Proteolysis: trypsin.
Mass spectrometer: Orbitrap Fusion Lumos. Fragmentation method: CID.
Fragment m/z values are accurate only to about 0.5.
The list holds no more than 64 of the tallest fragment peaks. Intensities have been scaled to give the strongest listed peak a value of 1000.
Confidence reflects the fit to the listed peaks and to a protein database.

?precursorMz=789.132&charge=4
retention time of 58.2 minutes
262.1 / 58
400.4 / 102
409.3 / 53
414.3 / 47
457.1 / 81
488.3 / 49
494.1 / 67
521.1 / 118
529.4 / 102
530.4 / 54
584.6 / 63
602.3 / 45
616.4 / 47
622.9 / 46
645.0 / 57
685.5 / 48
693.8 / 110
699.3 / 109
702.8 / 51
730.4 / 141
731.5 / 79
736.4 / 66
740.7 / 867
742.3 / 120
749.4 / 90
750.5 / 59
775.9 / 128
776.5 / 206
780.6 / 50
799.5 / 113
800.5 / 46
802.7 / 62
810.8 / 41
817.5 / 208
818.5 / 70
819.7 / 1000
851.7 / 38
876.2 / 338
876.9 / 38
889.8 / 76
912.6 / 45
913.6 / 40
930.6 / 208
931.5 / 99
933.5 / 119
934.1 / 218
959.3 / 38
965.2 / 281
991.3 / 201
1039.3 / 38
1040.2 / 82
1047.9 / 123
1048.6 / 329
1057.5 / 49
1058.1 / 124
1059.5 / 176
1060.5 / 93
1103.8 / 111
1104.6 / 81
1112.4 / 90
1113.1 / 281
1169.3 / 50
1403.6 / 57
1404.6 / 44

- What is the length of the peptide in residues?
  27 residues long.

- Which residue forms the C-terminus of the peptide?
  Arginine [R].

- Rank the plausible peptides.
  [+229.1629]-ALDSNSLENDDLSAPGREPGHFNPESR
Match probability: 99%

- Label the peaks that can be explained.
  819.7 (y15(2+)); 740.7 (y13(2+)); 876.2 (y16(2+)); 965.2 (b25(3+)); 817.5 (b6); 930.6 (b7); 991.3 (y18(2+)); 1059.5 (b8); 730.4 (b5); 775.9 (y14(2+)); 1047.9 (y19(2+)); 742.3 (y20(3+)); 933.5 (y17(2+)); 521.1 (y9(2+)); 799.5 (b6-H2O); 699.3 (y19(3+)); 529.4 (b3); 931.5 (b7 iso1); 1060.5 (b8 iso1); 1112.4 (y20(2+)); 749.4 (y6); 731.5 (b5 iso1); 818.5 (b6 iso1); 262.1 (y2); 1403.6 (b11); 1169.3 (y21(2+)); 1057.5 (b18(2+)); 488.3 (y4); 616.4 (b4); 414.3 (b2); 602.3 (y5); 912.6 (b7-H2O); 1404.6 (b11 iso1)